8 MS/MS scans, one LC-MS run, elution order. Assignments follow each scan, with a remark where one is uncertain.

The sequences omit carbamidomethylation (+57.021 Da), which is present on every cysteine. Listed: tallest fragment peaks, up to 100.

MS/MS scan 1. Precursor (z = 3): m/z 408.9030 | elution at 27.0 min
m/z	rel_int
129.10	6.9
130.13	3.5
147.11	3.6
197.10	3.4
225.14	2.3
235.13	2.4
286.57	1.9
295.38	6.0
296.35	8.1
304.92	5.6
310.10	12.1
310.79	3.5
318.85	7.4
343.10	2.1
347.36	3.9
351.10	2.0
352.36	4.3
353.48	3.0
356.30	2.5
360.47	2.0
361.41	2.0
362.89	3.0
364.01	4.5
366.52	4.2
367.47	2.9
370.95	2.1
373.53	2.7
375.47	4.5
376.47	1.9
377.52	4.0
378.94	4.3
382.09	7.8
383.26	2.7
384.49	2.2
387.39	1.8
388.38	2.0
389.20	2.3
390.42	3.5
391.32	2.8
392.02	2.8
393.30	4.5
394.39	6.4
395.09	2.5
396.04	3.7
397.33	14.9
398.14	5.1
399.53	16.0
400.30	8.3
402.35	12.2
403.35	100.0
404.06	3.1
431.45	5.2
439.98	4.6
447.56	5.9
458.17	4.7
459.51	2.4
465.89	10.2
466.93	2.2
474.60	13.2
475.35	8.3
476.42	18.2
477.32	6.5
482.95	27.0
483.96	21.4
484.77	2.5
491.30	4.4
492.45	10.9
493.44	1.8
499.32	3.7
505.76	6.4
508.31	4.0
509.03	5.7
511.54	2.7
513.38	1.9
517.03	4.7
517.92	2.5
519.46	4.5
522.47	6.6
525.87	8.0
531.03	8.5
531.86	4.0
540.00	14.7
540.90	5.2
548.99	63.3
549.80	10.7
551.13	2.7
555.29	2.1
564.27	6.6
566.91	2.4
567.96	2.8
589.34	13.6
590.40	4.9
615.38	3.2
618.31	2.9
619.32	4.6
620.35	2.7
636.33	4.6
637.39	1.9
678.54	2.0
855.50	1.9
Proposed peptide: KIQEHLESLK, 0.99
Molecular formula: C54H93N15O17 | Calculated mass: 1223.6874 Da | Intensity explained: 27% | Bond coverage: 8 of 9 | Taxon: Magallana gigas
Peak assignments:
y1 147.11
y3 347.36
y4 476.42
y5 589.34
y7 855.50
y8 2+ 492.45
y9 2+ 548.99
b4 499.32
b5 636.33
b9-H2O 2+ 531.03
b5-H2O 2+ or b5-NH3 2+ 310.10
b8-H2O 2+ or b8-NH3 2+ 474.60
b9 2+ or y9-H2O 2+ 540.00
y4 M+1 477.32
y5 M+1 590.40
b5 M+1 637.39

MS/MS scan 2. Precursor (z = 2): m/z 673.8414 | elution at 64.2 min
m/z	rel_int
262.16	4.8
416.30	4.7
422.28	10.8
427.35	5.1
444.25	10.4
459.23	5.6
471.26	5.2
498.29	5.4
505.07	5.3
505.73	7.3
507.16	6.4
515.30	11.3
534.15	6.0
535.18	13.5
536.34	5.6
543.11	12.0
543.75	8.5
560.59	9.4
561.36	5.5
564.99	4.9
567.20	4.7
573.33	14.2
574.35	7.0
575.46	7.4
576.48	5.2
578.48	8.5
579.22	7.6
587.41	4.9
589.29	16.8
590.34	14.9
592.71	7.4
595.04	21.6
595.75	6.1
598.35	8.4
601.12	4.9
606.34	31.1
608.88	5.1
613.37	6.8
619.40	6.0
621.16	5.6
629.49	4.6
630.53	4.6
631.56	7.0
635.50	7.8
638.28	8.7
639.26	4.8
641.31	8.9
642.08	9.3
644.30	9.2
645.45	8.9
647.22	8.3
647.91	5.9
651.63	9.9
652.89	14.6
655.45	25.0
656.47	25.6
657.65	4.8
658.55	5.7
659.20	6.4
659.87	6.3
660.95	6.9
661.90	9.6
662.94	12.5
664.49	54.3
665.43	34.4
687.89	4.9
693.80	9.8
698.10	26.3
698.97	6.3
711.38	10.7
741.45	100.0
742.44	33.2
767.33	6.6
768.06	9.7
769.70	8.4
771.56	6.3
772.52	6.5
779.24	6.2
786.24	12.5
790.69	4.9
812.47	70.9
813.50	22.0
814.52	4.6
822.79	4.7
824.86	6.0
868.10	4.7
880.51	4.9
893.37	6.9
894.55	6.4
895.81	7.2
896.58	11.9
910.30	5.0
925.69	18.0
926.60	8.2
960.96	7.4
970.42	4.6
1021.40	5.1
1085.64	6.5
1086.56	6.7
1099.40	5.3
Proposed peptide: FNCIAPGPIETK, 0.99
Molecular formula: C60H95N15O18S | Calculated mass: 1345.6700 Da | Intensity explained: 37% | Bond coverage: 7 of 11
Peak assignments:
y5 587.41
y6 644.30
y7 741.45
y8 812.47
y9 925.69
y10 1085.64
b2 262.16
b3 422.28
b4 535.18
b5 606.34
b9 970.42
b5-NH3 589.29
prec-H2O 2+ 664.49
b4 M+1 536.34
y7 M+1 742.44
y8 M+1 813.50
y9 M+1 926.60

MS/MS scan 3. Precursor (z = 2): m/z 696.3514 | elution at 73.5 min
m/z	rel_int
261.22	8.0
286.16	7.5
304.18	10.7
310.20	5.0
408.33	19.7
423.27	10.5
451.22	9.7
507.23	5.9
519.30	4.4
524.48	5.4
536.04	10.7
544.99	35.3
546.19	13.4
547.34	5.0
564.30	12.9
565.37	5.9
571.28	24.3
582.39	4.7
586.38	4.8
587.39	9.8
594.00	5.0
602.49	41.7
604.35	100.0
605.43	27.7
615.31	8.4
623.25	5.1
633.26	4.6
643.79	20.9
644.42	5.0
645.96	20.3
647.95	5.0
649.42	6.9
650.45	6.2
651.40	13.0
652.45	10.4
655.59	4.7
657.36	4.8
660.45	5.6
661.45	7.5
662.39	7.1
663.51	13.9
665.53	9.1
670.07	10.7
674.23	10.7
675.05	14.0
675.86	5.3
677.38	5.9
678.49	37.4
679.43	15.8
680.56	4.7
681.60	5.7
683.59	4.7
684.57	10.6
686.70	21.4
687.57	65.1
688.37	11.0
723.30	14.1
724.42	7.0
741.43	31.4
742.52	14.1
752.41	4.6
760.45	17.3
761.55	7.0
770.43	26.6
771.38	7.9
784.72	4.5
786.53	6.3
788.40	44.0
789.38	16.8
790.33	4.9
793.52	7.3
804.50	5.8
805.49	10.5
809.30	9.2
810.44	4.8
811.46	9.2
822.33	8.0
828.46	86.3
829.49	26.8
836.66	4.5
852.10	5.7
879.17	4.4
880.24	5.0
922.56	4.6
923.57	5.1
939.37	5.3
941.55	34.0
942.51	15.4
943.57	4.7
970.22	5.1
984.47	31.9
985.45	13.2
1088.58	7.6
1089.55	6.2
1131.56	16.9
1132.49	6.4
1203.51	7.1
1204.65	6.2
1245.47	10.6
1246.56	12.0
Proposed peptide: TSDFLSHPVFNK, 0.99
Molecular formula: C64H94N16O19 | Calculated mass: 1390.6881 Da | Intensity explained: 61% | Bond coverage: 11 of 11
Peak assignments:
y2 261.22
y3 408.33
y4 507.23
y5 604.35
y6 741.43
y7 828.46
y8 941.55
y9 1088.58
y9 2+ 544.99
y10 2+ 602.49
y11 2+ 645.96
b3 304.18
b4 451.22
b5 564.30
b6 651.40
b7 788.40
b9 984.47
b10 1131.56
b11 1245.47
y5-H2O 586.38
y5-NH3 587.39
y7-NH3 811.46
y8-H2O 923.57
b3-H2O 286.16
b6-H2O 633.26
b7-H2O 770.43
a4 423.27
prec-H2O 2+ 687.57
b5 M+1 565.37
y5 M+1 605.43
y6 M+1 742.52
b7-H2O M+1 771.38
b7 M+1 789.38
y7 M+1 829.49
y8 M+1 942.51
b9 M+1 985.45
y9 M+1 1089.55
b10 M+1 1132.49

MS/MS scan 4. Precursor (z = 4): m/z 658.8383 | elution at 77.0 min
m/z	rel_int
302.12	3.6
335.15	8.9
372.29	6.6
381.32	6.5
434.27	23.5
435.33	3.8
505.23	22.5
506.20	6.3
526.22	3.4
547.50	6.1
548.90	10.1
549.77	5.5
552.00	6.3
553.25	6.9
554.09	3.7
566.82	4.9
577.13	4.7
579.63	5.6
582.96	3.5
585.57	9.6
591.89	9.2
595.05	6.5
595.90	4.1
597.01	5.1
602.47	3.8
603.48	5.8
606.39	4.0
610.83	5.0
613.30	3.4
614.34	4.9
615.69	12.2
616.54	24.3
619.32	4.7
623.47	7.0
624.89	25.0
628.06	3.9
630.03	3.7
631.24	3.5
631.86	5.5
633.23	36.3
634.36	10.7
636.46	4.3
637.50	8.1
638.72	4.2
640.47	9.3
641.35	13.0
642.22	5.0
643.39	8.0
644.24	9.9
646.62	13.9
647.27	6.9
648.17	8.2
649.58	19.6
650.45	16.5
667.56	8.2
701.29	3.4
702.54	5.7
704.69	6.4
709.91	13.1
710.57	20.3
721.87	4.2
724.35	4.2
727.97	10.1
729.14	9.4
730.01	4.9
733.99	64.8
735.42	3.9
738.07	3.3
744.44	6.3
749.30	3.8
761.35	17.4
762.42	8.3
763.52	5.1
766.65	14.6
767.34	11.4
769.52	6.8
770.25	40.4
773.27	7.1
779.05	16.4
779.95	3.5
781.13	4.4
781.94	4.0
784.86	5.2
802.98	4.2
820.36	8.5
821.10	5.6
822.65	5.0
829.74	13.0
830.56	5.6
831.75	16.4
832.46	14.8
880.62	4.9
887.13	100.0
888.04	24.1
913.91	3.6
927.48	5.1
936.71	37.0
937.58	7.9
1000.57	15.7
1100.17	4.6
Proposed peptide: AATTILHQHAIQGDVTDVQQAVCR, 0.99
Molecular formula: C110H182N36O37S | Calculated mass: 2631.3187 Da | Intensity explained: 45% | Bond coverage: 8 of 23
Peak assignments:
y2 335.15
y3 434.27
y4 505.23
y5 633.23
y6 761.35
b15 2+ 779.05
b16 2+ 829.74
b17 2+ 887.13
b17 3+ 591.89
b18 2+ 936.71
b18 3+ 624.89
b19 2+ 1000.57
b19 3+ 667.56
b21 3+ 733.99
b15-H2O 2+ or b15-NH3 2+ 770.25
b23 3+ or b16-H2O 2+ 820.36
y3 M+1 435.33
y4 M+1 506.20
y5 M+1 634.36
y6 M+1 762.42

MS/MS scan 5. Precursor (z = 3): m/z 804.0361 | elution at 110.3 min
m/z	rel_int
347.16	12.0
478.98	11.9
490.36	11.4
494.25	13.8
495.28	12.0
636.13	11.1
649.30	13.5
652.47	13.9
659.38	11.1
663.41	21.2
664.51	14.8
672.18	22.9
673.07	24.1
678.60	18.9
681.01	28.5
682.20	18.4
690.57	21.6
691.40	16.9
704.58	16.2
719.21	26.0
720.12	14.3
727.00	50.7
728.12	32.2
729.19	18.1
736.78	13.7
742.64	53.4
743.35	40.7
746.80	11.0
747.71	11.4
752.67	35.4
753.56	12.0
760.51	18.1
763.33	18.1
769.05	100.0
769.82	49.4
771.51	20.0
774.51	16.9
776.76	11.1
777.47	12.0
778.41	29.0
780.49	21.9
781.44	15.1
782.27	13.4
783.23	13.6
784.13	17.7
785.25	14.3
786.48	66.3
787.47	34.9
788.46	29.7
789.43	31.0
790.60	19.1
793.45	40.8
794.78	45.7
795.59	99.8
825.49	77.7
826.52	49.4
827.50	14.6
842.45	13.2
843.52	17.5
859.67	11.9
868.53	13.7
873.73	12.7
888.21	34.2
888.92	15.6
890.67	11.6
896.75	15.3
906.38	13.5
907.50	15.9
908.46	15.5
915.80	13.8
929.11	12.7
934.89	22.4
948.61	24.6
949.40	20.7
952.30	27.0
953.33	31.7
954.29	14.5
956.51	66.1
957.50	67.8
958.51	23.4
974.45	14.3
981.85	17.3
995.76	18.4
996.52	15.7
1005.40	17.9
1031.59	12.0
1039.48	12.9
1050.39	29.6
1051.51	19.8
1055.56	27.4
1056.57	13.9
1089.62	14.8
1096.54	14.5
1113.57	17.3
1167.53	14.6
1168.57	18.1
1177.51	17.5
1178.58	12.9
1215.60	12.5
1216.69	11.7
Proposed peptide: EYQSQGITCQCVMPYFVATK, 0.99
Molecular formula: C105H160N26O33S3 | Calculated mass: 2409.0803 Da | Intensity explained: 19% | Bond coverage: 9 of 19
Peak assignments:
y7 825.49
y8 956.51
y9 1055.56
y10 1215.60
y12 2+ 752.67
y14 2+ 859.67
y15 2+ 888.21
y16 2+ 952.30
y17 2+ 995.76
b5 636.13
b8 907.50
b13 2+ 793.45
y7 M+1 826.52
y9 M+1 1056.57
y10 M+1 1216.69

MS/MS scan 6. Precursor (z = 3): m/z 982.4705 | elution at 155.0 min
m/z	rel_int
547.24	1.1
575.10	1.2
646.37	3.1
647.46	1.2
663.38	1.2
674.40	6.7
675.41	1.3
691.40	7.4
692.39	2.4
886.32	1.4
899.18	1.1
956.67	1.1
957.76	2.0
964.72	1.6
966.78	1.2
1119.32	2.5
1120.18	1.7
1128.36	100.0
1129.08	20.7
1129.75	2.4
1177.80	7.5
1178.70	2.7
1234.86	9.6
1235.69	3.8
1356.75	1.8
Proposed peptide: AYGWNVPDEVQSDWTTLSTAVQNHVK, 0.60
Peak assignments:
y17 2+ 957.76
y20 2+ 1128.36
y21 2+ 1177.80
y22 2+ 1234.86
b6 691.40
b6 M+1 692.39

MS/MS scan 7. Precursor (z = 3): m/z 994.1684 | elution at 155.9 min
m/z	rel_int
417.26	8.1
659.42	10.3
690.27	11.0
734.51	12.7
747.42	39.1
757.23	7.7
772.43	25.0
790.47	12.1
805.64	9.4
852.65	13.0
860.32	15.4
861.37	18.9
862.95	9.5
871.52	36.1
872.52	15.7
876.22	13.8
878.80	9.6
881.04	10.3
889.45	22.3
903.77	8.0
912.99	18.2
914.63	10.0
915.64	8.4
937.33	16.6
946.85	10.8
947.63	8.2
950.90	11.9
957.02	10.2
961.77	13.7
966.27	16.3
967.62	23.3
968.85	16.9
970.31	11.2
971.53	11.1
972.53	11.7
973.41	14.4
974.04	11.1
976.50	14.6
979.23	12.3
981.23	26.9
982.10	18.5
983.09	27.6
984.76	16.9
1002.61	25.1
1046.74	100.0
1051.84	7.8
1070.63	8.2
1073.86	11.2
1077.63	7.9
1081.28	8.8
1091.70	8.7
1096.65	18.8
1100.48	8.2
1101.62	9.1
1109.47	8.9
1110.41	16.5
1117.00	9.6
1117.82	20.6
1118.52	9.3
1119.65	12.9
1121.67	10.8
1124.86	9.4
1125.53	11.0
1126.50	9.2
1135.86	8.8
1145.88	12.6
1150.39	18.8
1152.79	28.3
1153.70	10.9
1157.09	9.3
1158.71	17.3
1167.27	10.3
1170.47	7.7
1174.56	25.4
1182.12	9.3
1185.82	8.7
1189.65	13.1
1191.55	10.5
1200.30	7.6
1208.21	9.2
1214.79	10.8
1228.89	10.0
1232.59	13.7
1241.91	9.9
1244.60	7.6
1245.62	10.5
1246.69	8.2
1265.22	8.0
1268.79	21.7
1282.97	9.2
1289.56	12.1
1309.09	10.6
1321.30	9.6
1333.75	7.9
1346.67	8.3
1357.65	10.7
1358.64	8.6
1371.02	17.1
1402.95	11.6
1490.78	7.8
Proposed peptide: SYSPELIVLPYLDSASAGQEIGSWIER, 0.90
Molecular formula: C135H206N32O44 | Calculated mass: 2979.4866 Da | Intensity explained: 30% | Bond coverage: 9 of 26 | Taxon: Magallana gigas
Peak assignments:
y3 417.26
y6 747.42
y10 1174.56
y11 1245.62
y19 2+ 1046.74
y21 2+ 1152.79
b7 790.47
b8 889.45
b9 1002.61
b21 2+ 1117.82
b23 2+ 1189.65
y8-NH3 972.53
y22-H2O 2+ 1200.30
b7-H2O 772.43
b8-H2O 871.52
b11-H2O 1244.60
b8-H2O M+1 872.52
y11 M+1 1246.69

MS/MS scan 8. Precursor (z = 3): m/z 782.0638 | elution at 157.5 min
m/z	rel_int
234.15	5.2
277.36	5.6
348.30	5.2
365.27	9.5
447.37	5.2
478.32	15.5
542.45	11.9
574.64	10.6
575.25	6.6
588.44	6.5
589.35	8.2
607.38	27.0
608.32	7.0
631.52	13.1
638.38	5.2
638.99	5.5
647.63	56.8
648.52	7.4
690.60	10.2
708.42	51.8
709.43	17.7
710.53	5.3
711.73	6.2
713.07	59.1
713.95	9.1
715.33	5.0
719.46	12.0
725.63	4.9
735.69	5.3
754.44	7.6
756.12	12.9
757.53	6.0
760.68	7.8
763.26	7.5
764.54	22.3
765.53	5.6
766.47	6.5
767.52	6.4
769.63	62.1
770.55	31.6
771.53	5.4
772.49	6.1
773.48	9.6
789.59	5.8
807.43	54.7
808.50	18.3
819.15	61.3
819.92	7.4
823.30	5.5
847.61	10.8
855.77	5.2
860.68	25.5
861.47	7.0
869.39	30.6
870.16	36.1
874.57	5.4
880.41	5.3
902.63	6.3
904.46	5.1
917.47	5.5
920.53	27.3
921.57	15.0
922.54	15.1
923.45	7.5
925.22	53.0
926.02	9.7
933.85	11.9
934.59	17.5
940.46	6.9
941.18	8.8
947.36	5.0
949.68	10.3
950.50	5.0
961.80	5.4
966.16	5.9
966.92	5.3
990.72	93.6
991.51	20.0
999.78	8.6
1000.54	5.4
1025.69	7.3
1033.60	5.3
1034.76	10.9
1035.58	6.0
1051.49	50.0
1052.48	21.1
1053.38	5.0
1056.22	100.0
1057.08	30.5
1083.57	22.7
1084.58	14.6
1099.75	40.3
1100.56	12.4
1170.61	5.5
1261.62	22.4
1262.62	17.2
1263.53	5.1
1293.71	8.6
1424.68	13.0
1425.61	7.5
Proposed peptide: LYAVCTDVEPIYIVTELMSK, 0.99
Molecular formula: C106H170N22O33S2 | Calculated mass: 2343.1742 Da | Intensity explained: 68% | Bond coverage: 14 of 19
Peak assignments:
y2 234.15
y3 365.27
y4 478.32
y6 708.42
y7 807.43
y8 920.53
y9 1083.57
y9 2+ 542.45
y11 1293.71
y11 2+ 647.63
y16 2+ 949.68
y18 2+ 1034.76
b3 348.30
b4 447.37
b7 823.30
b8 922.54
b9 1051.49
b11 1261.62
b11 2+ 631.52
b12 1424.68
b12 2+ 713.07
b13 2+ 769.63
b16 2+ 933.85
b17 2+ 990.72
b18 2+ 1056.22
b19 2+ 1099.75
y11-H2O 2+ 638.38
b8-H2O 904.46
b16-H2O 2+ 925.22
b5-H2O or y5-H2O 589.35
y5 or b5 607.38
y14 2+ or b14 2+ 819.15
b15-H2O 2+ or y15-H2O 2+ 860.68
y15 2+ or b15 2+ 869.39
y6 M+1 709.43
y7 M+1 808.50
y8 M+1 921.57
b8 M+1 923.45
b9 M+1 1052.48
y9 M+1 1084.58
b11 M+1 1262.62
b12 M+1 1425.61

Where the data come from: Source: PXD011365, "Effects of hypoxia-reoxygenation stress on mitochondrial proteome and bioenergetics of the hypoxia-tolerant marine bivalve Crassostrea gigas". The sample analysed here came from Magallana gigas. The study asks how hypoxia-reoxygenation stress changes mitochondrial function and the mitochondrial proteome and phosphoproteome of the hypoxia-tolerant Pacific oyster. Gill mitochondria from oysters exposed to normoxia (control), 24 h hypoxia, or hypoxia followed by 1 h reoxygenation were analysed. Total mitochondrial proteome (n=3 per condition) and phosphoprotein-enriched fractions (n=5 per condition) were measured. Conditions of this sample: material: gill mitochondria; extract: phosphoprotein-enriched mitochondrial proteins. Digestion: trypsin. Fragmentation = CID. Fragment m/z values are accurate only to about 0.5.